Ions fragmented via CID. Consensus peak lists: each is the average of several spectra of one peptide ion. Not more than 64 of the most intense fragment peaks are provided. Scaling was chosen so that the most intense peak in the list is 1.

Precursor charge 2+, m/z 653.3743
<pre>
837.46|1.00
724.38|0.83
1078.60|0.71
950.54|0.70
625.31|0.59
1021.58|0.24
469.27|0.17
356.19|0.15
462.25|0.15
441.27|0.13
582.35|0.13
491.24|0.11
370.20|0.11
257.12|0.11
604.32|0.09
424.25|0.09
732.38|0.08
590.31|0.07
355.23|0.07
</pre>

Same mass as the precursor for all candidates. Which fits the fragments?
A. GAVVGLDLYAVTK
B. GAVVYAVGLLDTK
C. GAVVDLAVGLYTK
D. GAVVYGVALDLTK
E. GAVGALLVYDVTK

Choice E (GAVGALLVYDVTK). b and y ions matched to peaks: 1 for A, 1 for B, 1 for C, 1 for D and 10 for E.

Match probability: 0.99
Peak annotations:
462.25,y4
625.31,y5
724.38,y6
837.46,y7
950.54,y8
1021.58,y9
1078.60,y10
356.19,b5
469.27,b6
582.35,b7
441.27,a6
355.23,int GALL
491.24,int LVYD